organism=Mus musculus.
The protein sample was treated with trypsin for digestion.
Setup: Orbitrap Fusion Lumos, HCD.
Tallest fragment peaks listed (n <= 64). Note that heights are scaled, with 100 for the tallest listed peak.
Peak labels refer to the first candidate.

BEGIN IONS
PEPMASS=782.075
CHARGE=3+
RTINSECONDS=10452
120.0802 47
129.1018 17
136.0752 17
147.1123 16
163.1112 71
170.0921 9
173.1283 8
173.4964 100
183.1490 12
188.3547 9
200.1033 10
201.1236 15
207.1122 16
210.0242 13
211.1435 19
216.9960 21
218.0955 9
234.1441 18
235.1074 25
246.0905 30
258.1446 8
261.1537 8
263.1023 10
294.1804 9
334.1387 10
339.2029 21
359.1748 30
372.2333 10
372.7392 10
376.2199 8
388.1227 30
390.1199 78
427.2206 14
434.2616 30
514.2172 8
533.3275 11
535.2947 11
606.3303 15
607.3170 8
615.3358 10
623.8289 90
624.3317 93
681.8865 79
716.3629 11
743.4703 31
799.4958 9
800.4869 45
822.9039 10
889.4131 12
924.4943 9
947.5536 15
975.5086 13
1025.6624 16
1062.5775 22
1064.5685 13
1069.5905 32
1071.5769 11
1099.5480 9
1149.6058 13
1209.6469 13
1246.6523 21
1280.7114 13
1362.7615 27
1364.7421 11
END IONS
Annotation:
147.1123,y1 +K
234.1441,y2 +S
434.2616,y4 +TV
533.3275,y5 +V
743.4703,y7 +PL
372.2333,y7++
800.4869,y8 +G
947.5536,y9 +F
1062.5775,y10 +D
1209.6469,y11 +F
235.1074,b2 +AY
129.1018,y1-H2O
207.1122,a2
258.1446,SLG internal
334.1387,AFD internal
120.0802,imm F
136.0752,imm Y
Sequence: AYTASLGETAVAFDFGPLVTVSK (prob. 0.99)
Monoisotopic mass: 2343.1998 Da
Intensity explained: 24%
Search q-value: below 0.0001
Measured neutral mass: 2343.203 Da